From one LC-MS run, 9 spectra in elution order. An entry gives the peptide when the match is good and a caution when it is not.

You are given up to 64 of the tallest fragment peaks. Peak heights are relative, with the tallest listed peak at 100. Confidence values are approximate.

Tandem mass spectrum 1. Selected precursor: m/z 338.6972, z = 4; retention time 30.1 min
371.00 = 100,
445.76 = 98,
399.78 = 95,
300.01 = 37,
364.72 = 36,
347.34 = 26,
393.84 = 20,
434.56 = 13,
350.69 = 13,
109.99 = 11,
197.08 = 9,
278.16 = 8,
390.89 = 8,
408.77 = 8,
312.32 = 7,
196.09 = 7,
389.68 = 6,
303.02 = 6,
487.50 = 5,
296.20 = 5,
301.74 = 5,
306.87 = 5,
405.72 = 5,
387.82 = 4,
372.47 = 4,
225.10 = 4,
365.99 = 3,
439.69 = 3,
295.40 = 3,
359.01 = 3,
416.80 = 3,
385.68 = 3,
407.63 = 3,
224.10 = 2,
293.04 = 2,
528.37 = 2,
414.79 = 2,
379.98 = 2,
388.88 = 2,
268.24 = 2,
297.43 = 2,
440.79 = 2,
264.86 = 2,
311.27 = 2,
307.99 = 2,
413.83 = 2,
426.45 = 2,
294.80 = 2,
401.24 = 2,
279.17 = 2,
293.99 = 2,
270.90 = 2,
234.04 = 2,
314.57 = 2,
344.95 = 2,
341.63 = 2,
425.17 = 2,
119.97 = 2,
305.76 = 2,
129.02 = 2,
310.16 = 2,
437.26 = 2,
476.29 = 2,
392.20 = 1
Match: no confident match

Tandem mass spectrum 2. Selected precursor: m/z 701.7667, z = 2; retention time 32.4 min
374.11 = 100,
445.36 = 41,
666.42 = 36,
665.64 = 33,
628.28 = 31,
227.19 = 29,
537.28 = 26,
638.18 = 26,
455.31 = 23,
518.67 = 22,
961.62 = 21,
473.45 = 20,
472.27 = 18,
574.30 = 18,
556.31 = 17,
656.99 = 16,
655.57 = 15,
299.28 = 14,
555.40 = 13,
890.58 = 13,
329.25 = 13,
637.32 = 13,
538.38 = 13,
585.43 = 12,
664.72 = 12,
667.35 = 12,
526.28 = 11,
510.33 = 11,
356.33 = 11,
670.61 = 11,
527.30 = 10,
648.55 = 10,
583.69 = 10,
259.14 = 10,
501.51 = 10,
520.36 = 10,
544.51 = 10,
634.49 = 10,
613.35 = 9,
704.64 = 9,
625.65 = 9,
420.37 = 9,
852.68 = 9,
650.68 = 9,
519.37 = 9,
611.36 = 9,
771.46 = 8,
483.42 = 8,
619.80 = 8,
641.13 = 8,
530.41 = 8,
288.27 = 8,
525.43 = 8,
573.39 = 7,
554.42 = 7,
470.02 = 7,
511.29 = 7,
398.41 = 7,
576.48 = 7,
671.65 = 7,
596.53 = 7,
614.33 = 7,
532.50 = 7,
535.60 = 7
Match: not identified

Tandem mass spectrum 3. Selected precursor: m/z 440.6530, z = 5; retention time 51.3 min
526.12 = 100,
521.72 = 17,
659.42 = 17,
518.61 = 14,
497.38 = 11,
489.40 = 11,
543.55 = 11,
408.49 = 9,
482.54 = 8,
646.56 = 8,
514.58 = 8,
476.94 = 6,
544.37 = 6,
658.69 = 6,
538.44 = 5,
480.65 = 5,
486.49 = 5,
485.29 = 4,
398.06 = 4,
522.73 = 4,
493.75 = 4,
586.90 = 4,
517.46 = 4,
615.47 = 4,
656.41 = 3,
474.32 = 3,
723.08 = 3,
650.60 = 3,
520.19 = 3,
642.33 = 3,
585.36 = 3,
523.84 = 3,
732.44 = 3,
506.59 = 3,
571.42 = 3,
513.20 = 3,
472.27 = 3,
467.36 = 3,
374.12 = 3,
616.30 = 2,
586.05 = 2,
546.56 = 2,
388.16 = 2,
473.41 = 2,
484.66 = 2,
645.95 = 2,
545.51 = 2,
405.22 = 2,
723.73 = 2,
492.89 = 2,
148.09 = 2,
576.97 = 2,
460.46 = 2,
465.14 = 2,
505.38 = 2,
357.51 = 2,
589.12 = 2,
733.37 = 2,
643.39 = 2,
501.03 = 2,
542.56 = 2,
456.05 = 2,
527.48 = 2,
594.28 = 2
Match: VDRAEALKSGQFRPLVRKE
Match confidence: 0.95
Not ruled out: n/a
Matched peaks:
482.54 y12+++
642.33 b6
571.42 b5
148.09 y1

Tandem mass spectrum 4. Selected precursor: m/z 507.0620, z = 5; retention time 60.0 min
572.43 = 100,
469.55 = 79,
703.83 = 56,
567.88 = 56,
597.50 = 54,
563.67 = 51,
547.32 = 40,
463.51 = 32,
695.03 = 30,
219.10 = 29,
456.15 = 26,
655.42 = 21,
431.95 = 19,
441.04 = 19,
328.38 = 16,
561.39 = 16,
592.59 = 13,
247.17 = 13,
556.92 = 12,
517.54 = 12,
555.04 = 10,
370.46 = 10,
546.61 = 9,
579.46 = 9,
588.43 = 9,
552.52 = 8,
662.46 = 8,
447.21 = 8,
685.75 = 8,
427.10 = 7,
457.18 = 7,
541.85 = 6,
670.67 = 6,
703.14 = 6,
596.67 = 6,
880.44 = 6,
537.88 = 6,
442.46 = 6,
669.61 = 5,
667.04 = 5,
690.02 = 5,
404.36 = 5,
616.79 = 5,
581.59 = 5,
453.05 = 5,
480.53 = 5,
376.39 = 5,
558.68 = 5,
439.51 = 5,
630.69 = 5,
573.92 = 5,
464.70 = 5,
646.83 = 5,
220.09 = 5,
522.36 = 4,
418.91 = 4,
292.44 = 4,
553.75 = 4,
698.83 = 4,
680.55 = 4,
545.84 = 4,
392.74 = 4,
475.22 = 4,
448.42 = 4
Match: unknown

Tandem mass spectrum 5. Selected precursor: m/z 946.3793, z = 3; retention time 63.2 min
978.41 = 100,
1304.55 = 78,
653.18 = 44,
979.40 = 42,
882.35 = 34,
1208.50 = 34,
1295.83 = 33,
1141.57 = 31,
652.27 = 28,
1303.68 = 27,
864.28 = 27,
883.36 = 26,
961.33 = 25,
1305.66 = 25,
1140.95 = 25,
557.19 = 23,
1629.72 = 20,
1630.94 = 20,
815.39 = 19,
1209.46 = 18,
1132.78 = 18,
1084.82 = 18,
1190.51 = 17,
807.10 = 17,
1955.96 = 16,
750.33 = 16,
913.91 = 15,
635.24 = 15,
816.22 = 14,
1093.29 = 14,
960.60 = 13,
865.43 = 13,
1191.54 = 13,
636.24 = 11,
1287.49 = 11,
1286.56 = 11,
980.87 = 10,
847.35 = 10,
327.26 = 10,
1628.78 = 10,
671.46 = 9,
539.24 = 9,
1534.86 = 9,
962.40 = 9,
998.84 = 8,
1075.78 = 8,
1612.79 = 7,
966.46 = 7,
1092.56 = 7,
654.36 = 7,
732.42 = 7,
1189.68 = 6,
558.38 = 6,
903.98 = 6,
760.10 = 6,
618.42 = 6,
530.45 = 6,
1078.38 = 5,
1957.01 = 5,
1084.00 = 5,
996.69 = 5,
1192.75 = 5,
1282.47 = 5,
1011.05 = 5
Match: no reliable match

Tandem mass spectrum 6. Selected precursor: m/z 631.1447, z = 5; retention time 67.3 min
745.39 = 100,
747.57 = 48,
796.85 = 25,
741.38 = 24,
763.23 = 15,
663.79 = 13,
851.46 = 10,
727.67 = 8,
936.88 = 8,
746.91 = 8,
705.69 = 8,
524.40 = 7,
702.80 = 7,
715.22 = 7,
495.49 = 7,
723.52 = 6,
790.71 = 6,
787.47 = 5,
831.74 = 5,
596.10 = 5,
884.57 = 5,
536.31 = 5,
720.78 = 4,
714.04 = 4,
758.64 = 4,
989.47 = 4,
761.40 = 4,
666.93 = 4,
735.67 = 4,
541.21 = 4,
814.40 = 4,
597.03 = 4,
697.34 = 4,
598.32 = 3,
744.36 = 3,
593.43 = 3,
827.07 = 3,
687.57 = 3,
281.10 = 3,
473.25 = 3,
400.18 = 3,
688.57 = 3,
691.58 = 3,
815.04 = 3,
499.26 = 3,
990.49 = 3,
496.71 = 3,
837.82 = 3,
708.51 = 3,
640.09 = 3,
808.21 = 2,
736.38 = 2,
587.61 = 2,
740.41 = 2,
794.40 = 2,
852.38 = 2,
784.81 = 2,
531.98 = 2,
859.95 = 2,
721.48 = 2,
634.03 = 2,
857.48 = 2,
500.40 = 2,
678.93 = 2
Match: unknown

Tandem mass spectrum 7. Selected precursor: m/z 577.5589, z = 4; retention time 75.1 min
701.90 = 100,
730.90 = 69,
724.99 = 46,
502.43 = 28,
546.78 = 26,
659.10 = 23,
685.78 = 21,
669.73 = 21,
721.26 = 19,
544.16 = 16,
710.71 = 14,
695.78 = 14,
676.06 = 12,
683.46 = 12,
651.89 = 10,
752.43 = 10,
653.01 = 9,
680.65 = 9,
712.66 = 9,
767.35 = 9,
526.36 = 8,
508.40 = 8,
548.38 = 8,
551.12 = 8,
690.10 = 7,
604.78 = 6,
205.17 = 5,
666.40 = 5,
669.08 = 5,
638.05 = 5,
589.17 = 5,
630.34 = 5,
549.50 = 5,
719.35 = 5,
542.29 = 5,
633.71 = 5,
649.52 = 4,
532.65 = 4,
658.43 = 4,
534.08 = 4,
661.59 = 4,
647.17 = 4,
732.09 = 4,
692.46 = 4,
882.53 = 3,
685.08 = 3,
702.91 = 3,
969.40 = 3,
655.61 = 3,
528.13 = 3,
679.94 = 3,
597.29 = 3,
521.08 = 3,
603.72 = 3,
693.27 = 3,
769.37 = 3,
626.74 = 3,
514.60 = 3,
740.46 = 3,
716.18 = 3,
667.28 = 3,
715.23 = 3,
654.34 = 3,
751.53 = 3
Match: LHGESQDVGTKVVKDVAPLESV
Match confidence: 0.95
Not ruled out: n/a
Matched peaks:
701.90 b20+++
730.90 b21+++ or b14-H2O++
721.26 y14++
544.16 y5
676.06 b13++
712.66 y14-H2O++ or y14-NH3++
767.35 b7
882.53 b17++
597.29 y6-H2O

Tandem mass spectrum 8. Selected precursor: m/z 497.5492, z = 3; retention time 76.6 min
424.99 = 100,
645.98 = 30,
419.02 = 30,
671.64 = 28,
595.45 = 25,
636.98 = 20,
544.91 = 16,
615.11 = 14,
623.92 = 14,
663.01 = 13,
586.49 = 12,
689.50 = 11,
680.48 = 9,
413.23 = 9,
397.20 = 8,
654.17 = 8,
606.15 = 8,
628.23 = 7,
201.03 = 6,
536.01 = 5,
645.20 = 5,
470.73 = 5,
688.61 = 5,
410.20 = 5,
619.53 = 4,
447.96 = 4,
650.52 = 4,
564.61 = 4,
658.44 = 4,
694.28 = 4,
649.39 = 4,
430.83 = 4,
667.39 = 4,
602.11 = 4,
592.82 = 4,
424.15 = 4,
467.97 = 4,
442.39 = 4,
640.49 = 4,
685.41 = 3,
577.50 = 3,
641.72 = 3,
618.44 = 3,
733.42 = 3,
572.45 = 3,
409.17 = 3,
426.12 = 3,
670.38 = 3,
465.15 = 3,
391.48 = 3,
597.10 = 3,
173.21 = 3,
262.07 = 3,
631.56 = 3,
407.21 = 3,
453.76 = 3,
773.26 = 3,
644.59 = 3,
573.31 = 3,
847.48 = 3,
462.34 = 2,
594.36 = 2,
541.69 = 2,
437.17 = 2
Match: no reliable match

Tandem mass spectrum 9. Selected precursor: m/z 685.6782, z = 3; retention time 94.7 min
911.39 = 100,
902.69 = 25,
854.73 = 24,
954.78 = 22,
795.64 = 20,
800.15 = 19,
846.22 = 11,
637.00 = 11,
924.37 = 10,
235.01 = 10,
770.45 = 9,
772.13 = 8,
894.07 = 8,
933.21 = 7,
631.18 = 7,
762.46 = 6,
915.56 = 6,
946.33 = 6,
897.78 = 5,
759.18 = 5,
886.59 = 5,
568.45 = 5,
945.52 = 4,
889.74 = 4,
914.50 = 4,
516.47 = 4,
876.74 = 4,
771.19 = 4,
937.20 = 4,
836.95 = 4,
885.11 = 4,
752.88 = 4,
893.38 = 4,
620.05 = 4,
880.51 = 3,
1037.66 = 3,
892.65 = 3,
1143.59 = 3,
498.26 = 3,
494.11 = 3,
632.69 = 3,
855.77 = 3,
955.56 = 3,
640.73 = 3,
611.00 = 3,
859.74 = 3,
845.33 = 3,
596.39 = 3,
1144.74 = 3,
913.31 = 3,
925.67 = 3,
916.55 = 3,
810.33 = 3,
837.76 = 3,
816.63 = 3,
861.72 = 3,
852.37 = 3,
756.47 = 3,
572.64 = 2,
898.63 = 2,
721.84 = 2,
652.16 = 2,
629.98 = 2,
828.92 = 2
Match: unknown

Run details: The material is from Schizosaccharomyces pombe OY26. Sample conditions: strain: oy26; material: whole cell lysate; extract: in-gel digest with GluC. enzyme=Glu-C. The fragmentation method was CID, and the measurements were made on LTQ Orbitrap Elite. Expect fragment mass errors of up to 0.5 m/z.